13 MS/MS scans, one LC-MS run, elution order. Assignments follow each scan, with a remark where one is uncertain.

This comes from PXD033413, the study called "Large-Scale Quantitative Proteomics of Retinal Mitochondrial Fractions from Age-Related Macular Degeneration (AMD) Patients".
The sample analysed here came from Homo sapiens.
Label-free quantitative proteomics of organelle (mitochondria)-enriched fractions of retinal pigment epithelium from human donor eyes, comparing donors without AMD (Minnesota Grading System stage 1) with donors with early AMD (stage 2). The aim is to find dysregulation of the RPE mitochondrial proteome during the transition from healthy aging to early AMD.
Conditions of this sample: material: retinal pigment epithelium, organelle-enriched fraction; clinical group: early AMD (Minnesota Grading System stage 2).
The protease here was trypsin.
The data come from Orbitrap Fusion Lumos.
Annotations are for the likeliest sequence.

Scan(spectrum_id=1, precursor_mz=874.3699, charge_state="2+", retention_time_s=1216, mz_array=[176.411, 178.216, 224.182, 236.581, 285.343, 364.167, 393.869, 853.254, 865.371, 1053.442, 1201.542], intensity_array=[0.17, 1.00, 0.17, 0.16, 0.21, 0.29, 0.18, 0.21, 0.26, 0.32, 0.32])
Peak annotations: 364.167 y3 +GC(cam)K, 1053.442 b9, 865.371 precursor-H2O++
Match: SEMHREPADTTEGC(cam)K
Match probability: 0.60
Next best: another sequence or form (confidence 0.40)

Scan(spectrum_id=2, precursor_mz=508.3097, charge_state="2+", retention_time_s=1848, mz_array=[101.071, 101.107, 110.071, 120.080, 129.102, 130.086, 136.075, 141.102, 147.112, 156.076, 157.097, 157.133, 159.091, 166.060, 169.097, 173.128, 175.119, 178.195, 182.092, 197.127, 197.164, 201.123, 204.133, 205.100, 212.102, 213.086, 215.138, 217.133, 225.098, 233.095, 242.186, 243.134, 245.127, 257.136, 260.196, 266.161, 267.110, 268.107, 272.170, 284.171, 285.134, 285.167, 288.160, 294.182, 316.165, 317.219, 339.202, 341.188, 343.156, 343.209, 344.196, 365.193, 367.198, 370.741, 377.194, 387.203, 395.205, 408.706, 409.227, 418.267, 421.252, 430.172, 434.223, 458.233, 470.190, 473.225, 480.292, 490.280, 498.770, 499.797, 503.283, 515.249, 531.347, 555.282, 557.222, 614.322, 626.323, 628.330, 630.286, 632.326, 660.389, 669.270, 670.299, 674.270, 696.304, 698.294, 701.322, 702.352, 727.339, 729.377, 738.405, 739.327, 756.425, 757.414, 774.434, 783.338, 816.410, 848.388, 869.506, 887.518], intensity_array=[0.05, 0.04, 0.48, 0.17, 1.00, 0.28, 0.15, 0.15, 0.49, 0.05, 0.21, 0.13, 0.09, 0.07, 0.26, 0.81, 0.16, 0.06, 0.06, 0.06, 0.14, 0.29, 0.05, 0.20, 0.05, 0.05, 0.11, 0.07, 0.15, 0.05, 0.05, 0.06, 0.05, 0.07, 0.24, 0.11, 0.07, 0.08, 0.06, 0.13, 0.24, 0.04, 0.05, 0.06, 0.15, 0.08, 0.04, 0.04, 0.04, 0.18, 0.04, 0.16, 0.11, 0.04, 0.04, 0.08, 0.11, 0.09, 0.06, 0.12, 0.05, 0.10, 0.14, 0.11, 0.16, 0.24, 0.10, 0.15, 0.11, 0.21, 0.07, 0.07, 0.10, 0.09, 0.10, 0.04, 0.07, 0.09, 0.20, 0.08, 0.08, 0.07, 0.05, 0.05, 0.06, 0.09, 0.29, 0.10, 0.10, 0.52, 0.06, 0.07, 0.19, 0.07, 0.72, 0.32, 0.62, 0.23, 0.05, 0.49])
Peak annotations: 147.112 y1 +K, 260.196 y2 +I, 317.219 y3 +G, 418.267 y4 +T, 531.347 y5 +L, 660.389 y6 +E, 774.434 y7 +N, 887.518 y8 +I, 242.186 b2 +KI, 756.425 b7, 869.506 b8 +I, 129.102 y1-H2O, 130.086 y1-NH3, 201.123 y4-NH3++, 757.414 y7-NH3, 339.202 b3-NH3, 738.405 b7-H2O, 101.107 a1, 499.797 precursor-NH3++
Match: KINELTGIK
Match probability: 0.99
Next best: none
Source protein: 26S proteasome regulatory subunit 7 (PSMC2, P35998)
Protein's organism: Homo sapiens
Residues the ladder does not order: none

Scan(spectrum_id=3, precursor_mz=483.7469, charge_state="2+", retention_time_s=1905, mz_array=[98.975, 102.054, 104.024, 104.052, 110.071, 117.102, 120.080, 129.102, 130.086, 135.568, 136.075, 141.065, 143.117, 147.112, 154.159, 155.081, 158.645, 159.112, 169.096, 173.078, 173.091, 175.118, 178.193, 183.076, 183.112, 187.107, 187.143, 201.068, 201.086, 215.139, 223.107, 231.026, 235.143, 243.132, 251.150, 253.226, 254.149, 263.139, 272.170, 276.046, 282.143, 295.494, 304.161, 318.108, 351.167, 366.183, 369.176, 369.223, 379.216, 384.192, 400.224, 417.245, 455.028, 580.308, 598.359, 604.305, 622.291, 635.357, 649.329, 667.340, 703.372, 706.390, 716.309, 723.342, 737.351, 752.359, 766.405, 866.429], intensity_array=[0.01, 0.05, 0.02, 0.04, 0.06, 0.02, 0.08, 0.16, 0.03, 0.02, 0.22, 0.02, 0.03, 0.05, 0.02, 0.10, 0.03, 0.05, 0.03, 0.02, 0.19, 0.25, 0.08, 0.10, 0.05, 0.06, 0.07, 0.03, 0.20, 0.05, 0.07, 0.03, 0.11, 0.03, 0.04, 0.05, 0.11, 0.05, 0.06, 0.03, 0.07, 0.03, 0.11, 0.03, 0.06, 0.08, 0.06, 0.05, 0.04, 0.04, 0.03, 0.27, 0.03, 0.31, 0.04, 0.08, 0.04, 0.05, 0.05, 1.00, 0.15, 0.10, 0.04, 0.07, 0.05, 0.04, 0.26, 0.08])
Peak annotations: 175.118 y1 +R, 304.161 y2 +E, 417.245 y3 +I, 580.308 y4 +Y, 667.340 y5 +S, 766.405 y6 +V, 201.086 b2 +EA, 649.329 y5-H2O, 183.076 b2-H2O, 282.143 b3-H2O, 369.176 b4-H2O, 102.054 a1, 173.091 a2, 159.112 int. VS-CO, 169.096 int. VS-H2O, 187.107 int. VS, 215.139 int. IE-CO, 243.132 int. IE, 136.075 immonium Y
Match: EAVSYIER
Match probability: 0.99
Next best: none
Source protein: Arylsulfatase D (ARSD, P51689)
Protein's organism: Homo sapiens
Residues the ladder does not order: E1-A2

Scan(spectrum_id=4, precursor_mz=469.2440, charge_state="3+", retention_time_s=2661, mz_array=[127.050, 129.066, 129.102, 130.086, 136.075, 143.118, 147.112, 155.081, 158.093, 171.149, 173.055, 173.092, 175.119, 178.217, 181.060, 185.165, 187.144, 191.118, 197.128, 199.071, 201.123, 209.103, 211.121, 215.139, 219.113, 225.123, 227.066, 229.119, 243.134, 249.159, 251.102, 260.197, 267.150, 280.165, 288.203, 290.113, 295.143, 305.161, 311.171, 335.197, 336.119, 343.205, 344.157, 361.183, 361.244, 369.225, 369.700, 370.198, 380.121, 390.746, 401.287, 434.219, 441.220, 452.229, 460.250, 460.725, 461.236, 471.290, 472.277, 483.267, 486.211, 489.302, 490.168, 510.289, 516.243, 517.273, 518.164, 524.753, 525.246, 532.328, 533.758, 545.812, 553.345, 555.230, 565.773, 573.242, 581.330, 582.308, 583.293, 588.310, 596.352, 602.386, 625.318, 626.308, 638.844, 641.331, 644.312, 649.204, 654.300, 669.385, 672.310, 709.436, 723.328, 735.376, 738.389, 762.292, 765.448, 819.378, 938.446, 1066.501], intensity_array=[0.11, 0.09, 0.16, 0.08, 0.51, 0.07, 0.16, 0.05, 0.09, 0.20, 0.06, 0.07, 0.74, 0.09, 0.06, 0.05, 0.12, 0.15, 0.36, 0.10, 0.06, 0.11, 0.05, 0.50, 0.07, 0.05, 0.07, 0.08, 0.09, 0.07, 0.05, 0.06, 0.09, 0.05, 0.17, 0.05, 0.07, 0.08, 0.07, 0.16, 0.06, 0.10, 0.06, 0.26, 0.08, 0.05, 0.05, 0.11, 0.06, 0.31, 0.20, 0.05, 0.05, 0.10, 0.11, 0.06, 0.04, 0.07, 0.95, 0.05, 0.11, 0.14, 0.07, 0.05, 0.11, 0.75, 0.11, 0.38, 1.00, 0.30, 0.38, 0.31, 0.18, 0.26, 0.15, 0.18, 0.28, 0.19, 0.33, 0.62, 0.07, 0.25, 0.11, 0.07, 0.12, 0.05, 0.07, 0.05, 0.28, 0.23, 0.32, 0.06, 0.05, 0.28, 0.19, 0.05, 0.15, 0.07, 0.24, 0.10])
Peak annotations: 175.119 y1 +R, 343.205 y3 +PA, 553.345 y5 +PL, 390.746 y7++ +AR, 472.277 y8++ +Y, 545.812 y9++ +F, 581.330 y10++ +A, 638.844 y11++ +D, 158.093 y1-NH3, 227.066 b2-H2O, 136.075 immonium Y
Match: EDAFYARPLPAR
Match probability: 0.99
Next best: none
Source protein: Membrane-bound acylglycerophosphatidylinositol O-acyltransferase MBOAT7 (MBOAT7, Q96N66)
Protein's organism: Homo sapiens
Residues the ladder does not order: A6-R7, P8-L9, P10-A11

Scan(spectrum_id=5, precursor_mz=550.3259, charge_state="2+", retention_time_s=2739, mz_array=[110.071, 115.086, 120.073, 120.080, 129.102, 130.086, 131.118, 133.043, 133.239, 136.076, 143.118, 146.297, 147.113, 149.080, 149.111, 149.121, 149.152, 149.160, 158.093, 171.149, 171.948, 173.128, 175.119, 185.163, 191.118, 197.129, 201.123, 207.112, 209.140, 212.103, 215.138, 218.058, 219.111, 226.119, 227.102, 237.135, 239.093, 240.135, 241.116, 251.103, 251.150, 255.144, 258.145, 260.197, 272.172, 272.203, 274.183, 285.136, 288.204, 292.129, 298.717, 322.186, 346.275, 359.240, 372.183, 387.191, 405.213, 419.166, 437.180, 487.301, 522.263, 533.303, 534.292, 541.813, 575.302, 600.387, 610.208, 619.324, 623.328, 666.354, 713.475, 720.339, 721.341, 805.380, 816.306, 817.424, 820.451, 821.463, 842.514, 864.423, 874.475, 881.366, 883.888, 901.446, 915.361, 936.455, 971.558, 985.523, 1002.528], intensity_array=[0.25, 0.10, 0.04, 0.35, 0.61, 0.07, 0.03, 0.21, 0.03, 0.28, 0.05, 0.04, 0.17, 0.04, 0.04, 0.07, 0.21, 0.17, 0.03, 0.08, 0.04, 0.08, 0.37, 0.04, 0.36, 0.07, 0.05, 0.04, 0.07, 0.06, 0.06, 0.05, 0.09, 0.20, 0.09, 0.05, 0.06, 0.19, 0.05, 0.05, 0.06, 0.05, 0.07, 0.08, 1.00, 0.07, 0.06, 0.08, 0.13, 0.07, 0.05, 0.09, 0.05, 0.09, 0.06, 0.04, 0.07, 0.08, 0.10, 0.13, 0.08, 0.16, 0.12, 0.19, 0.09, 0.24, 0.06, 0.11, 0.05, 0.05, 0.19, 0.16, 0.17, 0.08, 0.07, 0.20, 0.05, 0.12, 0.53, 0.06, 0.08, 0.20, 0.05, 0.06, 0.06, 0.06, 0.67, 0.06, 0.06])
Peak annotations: 175.119 y1 +R, 288.204 y2 +L, 359.240 y3 +A, 487.301 y4 +Q, 600.387 y5 +L, 713.475 y6 +L, 842.514 y7 +E, 971.558 y8 +E, 258.145 b2 +KE, 387.191 b3 +E, 158.093 y1-NH3, 240.135 b2-H2O, 241.116 b2-NH3, 541.813 precursor-NH3++
Match: KEELLQALR
Match probability: 0.99
Next best: none
Source protein: Exonuclease 3'-5' domain-containing protein 2 (EXD2, Q9NVH0)
Protein's organism: Homo sapiens
Residues the ladder does not order: none

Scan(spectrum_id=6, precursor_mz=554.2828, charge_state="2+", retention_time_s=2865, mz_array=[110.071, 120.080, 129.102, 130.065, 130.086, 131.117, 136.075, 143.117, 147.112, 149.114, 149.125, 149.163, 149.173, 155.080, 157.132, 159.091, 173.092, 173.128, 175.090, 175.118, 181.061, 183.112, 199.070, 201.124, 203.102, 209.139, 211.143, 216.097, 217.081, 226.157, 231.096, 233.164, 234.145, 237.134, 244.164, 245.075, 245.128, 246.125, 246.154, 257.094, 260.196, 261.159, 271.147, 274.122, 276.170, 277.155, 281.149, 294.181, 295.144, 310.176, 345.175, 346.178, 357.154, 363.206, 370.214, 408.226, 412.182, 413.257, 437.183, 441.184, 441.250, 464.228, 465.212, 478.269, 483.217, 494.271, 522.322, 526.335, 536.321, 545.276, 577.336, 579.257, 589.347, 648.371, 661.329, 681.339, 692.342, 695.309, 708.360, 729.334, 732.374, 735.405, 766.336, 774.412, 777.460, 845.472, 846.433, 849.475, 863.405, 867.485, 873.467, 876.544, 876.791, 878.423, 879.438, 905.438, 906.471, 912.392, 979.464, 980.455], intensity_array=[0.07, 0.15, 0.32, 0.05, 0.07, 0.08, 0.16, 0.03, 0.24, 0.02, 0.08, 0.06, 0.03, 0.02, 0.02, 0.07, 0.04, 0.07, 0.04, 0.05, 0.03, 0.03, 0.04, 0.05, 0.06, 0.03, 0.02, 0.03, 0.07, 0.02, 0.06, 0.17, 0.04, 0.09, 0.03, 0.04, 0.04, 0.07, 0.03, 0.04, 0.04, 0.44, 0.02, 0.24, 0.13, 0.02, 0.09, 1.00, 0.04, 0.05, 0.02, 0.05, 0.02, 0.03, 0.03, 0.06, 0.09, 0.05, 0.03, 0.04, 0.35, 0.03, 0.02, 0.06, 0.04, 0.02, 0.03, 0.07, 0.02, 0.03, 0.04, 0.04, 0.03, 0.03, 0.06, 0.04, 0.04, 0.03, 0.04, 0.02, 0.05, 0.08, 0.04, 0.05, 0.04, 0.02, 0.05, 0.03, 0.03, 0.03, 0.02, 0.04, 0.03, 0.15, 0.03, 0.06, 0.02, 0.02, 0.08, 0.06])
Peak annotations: 175.118 y1 +R, 246.154 y2 +A, 464.228 y4 +SM, 579.257 y5 +D, 692.342 y6 +L, 878.423 y7 +W, 979.464 y8 +T, 545.276 precursor-H2O++, 159.091 immonium W
Match: KTWLDSMAR
Match probability: 0.90
Next best: none
Source protein: Dedicator of cytokinesis protein 9 (DOCK9, Q9BZ29)
Protein's organism: Homo sapiens
Residues the ladder does not order: S6-M7

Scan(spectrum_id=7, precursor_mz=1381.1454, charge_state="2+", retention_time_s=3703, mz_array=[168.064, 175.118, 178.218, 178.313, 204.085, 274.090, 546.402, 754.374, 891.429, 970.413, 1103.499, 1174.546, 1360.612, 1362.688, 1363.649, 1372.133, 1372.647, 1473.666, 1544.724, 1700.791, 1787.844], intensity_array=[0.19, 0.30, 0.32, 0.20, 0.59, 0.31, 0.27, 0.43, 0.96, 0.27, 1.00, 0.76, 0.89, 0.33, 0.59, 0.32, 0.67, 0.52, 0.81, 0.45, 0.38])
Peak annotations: 175.118 y1 +R, 754.374 y6, 891.429 y7 +H, 1103.499 y9 +PD, 1174.546 y10 +A, 1360.612 y12 +GE, 1473.666 y13 +L, 1544.724 y14 +A, 1700.791 y16 +GV, 1787.844 y17 +S, 1372.133 precursor-H2O++, 1372.647 precursor-NH3++
Match: LTGSSAQEEASGVALGEAPDHSYESLR
Match probability: 0.90
Next best: none
Source protein: Delta(3,5)-Delta(2,4)-dienoyl-CoA isomerase, mitochondrial (ECH1, Q13011)
Protein's organism: Homo sapiens
Residues the ladder does not order: L1-A10, G12-V13, G16-E17, P19-D20, S22-L26

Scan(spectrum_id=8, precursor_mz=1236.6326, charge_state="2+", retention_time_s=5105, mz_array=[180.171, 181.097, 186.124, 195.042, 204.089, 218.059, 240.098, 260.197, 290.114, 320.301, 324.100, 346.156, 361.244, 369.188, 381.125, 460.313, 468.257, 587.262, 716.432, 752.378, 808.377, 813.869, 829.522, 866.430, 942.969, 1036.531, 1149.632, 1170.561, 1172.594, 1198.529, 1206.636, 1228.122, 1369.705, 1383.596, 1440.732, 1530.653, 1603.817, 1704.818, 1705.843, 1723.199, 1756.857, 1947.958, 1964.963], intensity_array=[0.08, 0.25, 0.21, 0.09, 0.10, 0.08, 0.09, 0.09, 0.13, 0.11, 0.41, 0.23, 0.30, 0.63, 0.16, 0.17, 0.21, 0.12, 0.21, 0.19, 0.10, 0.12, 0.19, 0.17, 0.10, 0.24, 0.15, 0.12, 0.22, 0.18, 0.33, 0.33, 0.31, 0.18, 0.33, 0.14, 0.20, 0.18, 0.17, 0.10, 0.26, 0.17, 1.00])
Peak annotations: 260.197 y2 +LK, 361.244 y3 +T, 460.313 y4 +V, 716.432 y6 +QQ, 829.522 y7 +I, 587.262 b4, 1198.529 b11, 1383.596 b13 +GQ, 1530.653 b14 +F, 1756.857 b16 +LI, 942.969 b17++ +Q, 813.869 b15-NH3++, 1228.122 precursor-NH3++
Match: WEDRGPSGQGQGQFLIQQVTLK
Match probability: 0.90
Next best: none
Source protein: Mannosyl-oligosaccharide glucosidase (MOGS, Q13724)
Protein's organism: Homo sapiens
Residues the ladder does not order: W1-R4, G5-Q11, G12-Q13, L21-K22

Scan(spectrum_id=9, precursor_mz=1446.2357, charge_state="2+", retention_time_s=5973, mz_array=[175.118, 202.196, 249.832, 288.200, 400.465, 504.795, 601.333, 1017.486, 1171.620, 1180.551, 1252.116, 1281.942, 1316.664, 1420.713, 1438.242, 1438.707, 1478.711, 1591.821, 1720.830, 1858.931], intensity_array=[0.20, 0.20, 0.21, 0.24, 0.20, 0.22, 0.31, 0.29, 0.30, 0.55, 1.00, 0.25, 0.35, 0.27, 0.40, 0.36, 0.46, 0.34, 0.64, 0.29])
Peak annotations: 175.118 y1 +R, 288.200 y2 +L, 601.333 y5 +PSE, 1017.486 y9, 1180.551 y10 +Y, 1478.711 y13 +AQV, 1591.821 y14 +L, 1720.830 y15 +E, 1252.116 y22++, 1171.620 b10
Match: FIKPLSNAYHELAQVYSTNNPSELR
Match probability: 0.90
Next best: none
Source protein: COP9 signalosome complex subunit 3 (COPS3, Q9UNS2)
Protein's organism: Homo sapiens
Residues the ladder does not order: F1-K3, P4-H10, A13-V15, S17-N20, P21-E23

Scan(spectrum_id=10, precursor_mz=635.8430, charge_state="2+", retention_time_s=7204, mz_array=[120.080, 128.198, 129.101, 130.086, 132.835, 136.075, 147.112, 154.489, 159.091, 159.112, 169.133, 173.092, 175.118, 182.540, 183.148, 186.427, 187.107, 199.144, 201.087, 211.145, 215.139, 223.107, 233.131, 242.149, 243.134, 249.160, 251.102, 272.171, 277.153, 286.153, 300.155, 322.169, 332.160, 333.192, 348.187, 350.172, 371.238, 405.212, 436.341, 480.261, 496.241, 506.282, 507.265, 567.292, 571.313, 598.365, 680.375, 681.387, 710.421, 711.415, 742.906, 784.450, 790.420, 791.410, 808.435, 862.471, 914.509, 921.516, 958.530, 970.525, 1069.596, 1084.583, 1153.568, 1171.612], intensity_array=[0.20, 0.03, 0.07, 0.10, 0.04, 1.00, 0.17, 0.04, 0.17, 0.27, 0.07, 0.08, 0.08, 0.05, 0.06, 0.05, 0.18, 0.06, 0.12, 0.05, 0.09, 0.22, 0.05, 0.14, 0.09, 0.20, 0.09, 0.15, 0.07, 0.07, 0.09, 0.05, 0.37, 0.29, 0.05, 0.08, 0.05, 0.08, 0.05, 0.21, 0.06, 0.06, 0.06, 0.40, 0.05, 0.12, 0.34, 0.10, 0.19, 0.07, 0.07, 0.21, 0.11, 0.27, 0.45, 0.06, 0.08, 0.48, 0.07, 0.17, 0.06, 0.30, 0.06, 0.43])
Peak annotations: 147.112 y1 +K, 333.192 y2 +W, 480.261 y3 +F, 567.292 y4 +S, 680.375 y5 +L, 808.435 y6 +Q, 921.516 y7 +L, 1084.583 y8 +Y, 1171.612 y9 +S, 187.107 b2 +VS, 350.172 b3 +Y, 129.101 y1-H2O, 130.086 y1-NH3, 790.420 y6-H2O, 791.410 y6-NH3, 332.160 b3-H2O, 159.112 a2, 223.107 int. SY-CO, 242.149 int. LQ, 249.160 int. YL-CO, 251.102 int. SY, 277.153 int. YL, 405.212 int. YLQ, 120.080 immonium F, 136.075 immonium Y, 159.091 immonium W
Match: VSYLQLSFWK
Match probability: 0.99
Next best: none
Source protein: Calcium homeostasis modulator protein 5 (CALHM5, Q8N5C1)
Protein's organism: Homo sapiens
Residues the ladder does not order: none

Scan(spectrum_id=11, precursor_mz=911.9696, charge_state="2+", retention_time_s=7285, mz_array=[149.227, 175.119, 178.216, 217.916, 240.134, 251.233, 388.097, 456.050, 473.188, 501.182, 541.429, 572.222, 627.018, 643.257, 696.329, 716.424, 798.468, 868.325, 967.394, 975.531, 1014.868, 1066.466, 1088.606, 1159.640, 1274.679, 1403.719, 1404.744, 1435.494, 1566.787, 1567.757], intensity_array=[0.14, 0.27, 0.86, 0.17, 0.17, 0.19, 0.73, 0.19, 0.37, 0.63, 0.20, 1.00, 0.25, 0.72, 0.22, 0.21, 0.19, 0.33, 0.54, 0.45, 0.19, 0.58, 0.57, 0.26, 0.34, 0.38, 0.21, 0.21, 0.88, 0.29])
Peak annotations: 175.119 y1 +R, 716.424 y6, 975.531 y8 +MQ, 1088.606 y9 +L, 1159.640 y10 +A, 1274.679 y11 +D, 1403.719 y12 +E, 1566.787 y13 +Y, 240.134 b2-NH3
Match: KQYEDALMQLESVLR
Match probability: 0.99
Next best: none
Source protein: Cytochrome P450 20A1 (CYP20A1, Q6UW02)
Protein's organism: Homo sapiens
Residues the ladder does not order: K1-Q2, M8-Q9, L10-L14

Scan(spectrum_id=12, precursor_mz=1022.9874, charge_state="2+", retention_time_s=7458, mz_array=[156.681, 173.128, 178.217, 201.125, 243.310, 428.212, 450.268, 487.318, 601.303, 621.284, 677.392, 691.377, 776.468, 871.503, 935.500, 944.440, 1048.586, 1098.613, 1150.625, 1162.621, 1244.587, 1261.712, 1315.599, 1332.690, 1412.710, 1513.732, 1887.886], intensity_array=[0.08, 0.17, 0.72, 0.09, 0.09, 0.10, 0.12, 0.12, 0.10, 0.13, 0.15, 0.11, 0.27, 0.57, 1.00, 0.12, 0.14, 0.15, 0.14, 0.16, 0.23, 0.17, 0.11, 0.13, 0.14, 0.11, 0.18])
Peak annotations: 487.318 y4, 691.377 y6 +GM(ox), 935.500 y8 +PF, 1048.586 y9 +L, 1162.621 y10 +N, 1412.710 y12 +SY, 201.125 b2 +SL, 871.503 y8-CH4SO, 173.128 a2
Match: SLDGMESYNLPFGM(ox)NIIK
Match probability: 0.90
Next best: none
Source protein: Solute carrier family 23 member 2 (SLC23A2, Q9UGH3)
Protein's organism: Homo sapiens
Residues the ladder does not order: S1-L2, D3-E6, S7-Y8, P11-F12, G13-M14, N15-K18
Likely interfering peptide: EAGFPPGVVNIVPGYGPTAGAAISSHMDIDK [z=3] - 621.284 y5, 1244.587 y12, 1513.732 y15, 1887.886 y19

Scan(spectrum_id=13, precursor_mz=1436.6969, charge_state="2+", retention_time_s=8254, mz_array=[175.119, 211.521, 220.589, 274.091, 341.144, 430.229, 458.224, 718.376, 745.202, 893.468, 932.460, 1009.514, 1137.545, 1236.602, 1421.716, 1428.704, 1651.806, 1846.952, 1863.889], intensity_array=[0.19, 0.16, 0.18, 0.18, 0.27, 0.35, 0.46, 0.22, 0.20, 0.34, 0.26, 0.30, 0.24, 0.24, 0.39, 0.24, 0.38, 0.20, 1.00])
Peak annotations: 175.119 y1 +R, 893.468 y7, 1137.545 y9 +ED, 1236.602 y10 +V, 1421.716 y12 +GK, 1651.806 y14 +TE, 1863.889 y16 +PD, 932.460 y16++, 458.224 b5, 718.376 b7 +LF, 1009.514 b9 +QY, 341.144 b4-H2O, 430.229 a5
Match: DVSGVLFQYPDTEGKVEDFTELVER
Match probability: 0.90
Next best: none
Source protein: Glycine dehydrogenase (decarboxylating), mitochondrial (GLDC, P23378)
Protein's organism: Homo sapiens
Residues the ladder does not order: D1-V5, L6-F7, Q8-Y9, P10-D11, T12-E13, G14-K15, E17-D18, F19-E24